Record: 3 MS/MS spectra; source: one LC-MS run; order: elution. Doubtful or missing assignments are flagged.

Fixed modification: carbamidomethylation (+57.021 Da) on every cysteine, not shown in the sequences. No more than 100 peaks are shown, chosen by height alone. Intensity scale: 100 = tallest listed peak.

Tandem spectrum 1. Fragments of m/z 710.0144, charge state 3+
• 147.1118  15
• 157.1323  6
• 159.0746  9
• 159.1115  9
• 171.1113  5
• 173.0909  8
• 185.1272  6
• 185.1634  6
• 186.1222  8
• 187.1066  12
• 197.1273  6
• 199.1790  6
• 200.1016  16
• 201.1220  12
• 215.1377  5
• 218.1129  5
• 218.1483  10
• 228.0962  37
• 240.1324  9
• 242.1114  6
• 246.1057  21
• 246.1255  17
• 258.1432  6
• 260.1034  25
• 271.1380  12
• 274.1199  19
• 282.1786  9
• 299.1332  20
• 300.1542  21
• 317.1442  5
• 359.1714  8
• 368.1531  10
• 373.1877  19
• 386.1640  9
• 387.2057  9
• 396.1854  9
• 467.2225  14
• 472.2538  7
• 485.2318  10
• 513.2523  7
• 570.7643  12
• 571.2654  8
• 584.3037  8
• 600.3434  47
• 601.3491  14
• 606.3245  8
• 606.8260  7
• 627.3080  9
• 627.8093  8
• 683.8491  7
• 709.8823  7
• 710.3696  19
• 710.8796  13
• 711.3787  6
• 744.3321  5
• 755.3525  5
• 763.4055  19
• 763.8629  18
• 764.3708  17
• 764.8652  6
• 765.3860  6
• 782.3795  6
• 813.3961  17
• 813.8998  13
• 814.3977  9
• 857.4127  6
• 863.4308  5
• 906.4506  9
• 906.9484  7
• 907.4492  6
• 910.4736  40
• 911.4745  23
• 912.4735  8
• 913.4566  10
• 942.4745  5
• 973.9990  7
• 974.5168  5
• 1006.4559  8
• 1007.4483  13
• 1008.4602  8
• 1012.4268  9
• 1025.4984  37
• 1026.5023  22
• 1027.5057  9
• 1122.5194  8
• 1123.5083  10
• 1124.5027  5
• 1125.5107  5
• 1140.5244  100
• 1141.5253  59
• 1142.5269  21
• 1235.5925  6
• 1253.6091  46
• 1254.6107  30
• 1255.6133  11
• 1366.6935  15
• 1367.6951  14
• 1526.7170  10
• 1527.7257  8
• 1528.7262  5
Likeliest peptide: SGTASVVCLLN[Deamidated]N[Deamidated]FYPREAK
Est. probability: 0.99
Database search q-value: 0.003
Order taken from the database: S1-T3, S5-V6, P15-E17
Fragment annotation:
ion	m/z
y1	147.1118
int(GT)	159.0746
int(SV-CO)	159.1115
int(TA)	173.0909
int(SV)	187.1066
y2-NH3	201.1220
a3	218.1129
y2	218.1483
b3-H2O	228.0962
int(ASV-H2O)	240.1324
b3	246.1057
int(CL-CO)	246.1255
int(ASV)	258.1432
int(VC)	260.1034
int(CL)	274.1199
b4-H2O	299.1332
b4	317.1442
int(VVC)	359.1714
int(VCL)	373.1877
b5-H2O	386.1640
int(CLL)	387.2057
int(VVCL)	472.2538
b6-H2O	485.2318
y8²⁺	513.2523
y9²⁺	570.7643
y9²⁺+i	571.2654
b7-H2O	584.3037
y5	600.3434
y5+i	601.3491
y10²⁺	627.3080
y10²⁺+i	627.8093
y11²⁺	683.8491
b8-H2O	744.3321
y12-NH3²⁺	755.3525
y6	763.4055
y12²⁺	763.8629
y12²⁺+i	764.3708
y13²⁺	813.3961
y13²⁺+i	813.8998
y13²⁺+2i	814.3977
b9-H2O	857.4127
y15²⁺	906.4506
y15²⁺+i	906.9484
y15²⁺+2i	907.4492
y7	910.4736
y7+i	911.4745
y7+2i	912.4735
y8	1025.4984
y8+i	1026.5023
y8+2i	1027.5057
y9-H2O	1122.5194
y9-NH3	1123.5083
y9-NH3+i	1124.5027
y9-NH3+2i	1125.5107
y9	1140.5244
y9+i	1141.5253
y9+2i	1142.5269
y10-H2O	1235.5925
y10	1253.6091
y10+i	1254.6107
y10+2i	1255.6133
y11	1366.6935
y11+i	1367.6951
y12	1526.7170
y12+i	1527.7257
y12+2i	1528.7262

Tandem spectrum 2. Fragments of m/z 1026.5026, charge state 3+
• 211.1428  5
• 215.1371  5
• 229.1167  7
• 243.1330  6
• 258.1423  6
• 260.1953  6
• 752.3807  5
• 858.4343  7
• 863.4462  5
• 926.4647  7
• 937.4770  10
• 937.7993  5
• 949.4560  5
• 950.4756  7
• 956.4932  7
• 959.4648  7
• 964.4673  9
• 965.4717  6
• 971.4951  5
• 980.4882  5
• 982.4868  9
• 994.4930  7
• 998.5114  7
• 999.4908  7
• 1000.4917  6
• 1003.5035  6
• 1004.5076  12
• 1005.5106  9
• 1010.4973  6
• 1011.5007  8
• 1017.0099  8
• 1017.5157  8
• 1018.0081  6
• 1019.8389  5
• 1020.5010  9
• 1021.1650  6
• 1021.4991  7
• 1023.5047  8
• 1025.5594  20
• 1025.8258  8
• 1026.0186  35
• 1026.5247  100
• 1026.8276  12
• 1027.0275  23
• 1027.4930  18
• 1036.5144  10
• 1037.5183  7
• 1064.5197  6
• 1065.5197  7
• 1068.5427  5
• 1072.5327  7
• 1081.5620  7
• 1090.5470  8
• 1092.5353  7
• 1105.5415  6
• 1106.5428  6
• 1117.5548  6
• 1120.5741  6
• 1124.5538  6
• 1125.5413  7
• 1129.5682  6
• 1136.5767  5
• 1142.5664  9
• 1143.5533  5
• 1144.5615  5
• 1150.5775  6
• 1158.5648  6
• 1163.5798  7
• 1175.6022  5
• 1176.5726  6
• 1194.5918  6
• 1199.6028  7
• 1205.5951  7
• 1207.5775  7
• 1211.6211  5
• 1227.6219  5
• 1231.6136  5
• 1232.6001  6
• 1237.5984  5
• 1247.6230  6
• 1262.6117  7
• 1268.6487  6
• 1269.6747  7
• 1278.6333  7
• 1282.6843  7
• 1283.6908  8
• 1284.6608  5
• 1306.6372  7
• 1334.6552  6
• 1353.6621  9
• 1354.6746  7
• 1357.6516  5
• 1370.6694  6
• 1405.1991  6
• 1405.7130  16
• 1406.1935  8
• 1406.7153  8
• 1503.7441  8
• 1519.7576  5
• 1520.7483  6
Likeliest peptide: ERPFDLVFHGGSGSSPQEISDAVDFGVVK via the M+1 peak
Est. probability: 0.30
Fragment annotation:
ion	m/z
y14²⁺	752.3807
y20-H2O²⁺	959.4648
b8	1004.5076
b8+i	1005.5106
precursor-NH3³⁺	1020.5010
y10	1036.5144
y10+i	1037.5183
b20²⁺	1064.5197
b9-NH3	1124.5538
y24-H2O²⁺	1207.5775
b11-H2O	1237.5984
y12	1278.6333
y14	1503.7441

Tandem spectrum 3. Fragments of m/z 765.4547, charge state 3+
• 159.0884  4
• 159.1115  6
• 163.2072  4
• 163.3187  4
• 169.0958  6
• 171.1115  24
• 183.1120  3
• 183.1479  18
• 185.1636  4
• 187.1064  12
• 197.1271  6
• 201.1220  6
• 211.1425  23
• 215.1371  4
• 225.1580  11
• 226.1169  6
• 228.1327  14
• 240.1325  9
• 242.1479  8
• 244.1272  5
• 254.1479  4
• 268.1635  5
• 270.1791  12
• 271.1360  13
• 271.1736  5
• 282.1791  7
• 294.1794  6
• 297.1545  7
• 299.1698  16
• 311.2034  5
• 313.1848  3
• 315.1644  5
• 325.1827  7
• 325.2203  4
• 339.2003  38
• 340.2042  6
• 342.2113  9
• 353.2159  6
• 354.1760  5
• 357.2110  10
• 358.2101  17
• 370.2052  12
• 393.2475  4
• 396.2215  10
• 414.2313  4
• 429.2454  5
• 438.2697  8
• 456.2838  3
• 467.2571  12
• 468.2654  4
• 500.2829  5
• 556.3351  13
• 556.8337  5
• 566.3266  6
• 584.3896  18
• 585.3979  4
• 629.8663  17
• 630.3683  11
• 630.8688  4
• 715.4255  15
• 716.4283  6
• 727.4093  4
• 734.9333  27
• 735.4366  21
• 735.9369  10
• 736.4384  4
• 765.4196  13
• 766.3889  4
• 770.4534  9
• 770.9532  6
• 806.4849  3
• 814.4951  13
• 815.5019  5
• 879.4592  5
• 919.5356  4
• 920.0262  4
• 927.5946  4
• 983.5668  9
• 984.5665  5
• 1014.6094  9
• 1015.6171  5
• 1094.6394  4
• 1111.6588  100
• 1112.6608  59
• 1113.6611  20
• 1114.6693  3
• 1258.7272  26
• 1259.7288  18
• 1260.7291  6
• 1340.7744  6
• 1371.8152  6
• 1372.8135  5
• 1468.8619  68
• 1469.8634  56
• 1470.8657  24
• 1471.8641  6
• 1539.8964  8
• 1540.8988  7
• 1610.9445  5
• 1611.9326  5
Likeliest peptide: GLVSVGAVAAPIFPSLVMPLARK via the M+1 peak
Est. probability: 0.99
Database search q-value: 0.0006
Order taken from the database: G1-L2, G6-V8, S15-L16, P19-K23
Fragment annotation:
ion	m/z
int(VS-CO)	159.1115
int(AP)	169.0958
b2	171.1115
int(SL-H2O)	183.1120
int(PI-CO)	183.1479
int(VS)	187.1064
int(SL)	201.1220
int(PI)	211.1425
int(SVG-H2O)	226.1169
int(VGA)	228.1327
int(AAP)	240.1325
int(AVA)	242.1479
int(SVG)	244.1272
b3	270.1791
int(API)	282.1791
int(GAVA)	299.1698
int(AVAA)	313.1848
int(SVGA)	315.1644
b4-H2O	339.2003
b4-H2O+i	340.2042
int(AAPI)	353.2159
b4	357.2110
y6²⁺	358.2101
int(APIF)	429.2454
b5-H2O	438.2697
b5	456.2838
y10²⁺	556.3351
y10²⁺+i	556.8337
b7-H2O	566.3266
y5	584.3896
y5+i	585.3979
y11²⁺	629.8663
y11²⁺+i	630.3683
y11²⁺+2i	630.8688
y6	715.4255
y6+i	716.4283
y13²⁺	734.9333
y13²⁺+i	735.4366
y13²⁺+2i	735.9369
y13²⁺+3i	736.4384
y14²⁺	770.4534
y14²⁺+i	770.9532
y7	814.4951
y7+i	815.5019
y18²⁺	919.5356
y9	1014.6094
y9+i	1015.6171
y10-NH3	1094.6394
y10	1111.6588
y10+i	1112.6608
y10+2i	1113.6611
y10+3i	1114.6693
y11	1258.7272
y11+i	1259.7288
y11+2i	1260.7291
y12	1371.8152
y12+i	1372.8135
y13	1468.8619
y13+i	1469.8634
y13+2i	1470.8657
y13+3i	1471.8641
y14	1539.8964
y14+i	1540.8988
y15	1610.9445

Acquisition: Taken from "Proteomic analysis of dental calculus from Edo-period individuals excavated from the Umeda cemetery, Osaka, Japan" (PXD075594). Calculus (<10 mg) decalcified with EDTA (Tryps-IN protocol); EDTA supernatant and washed pellet fractions digested with trypsin and Lys-C, C18 StageTip cleanup; LC-MS/MS on Orbitrap Q Exactive Plus. Sample conditions: organism: Homo sapiens; material: dental calculus (archaeological). The sample was digested using trypsin. Spectra from Q Exactive Plus, fragmentation method HCD.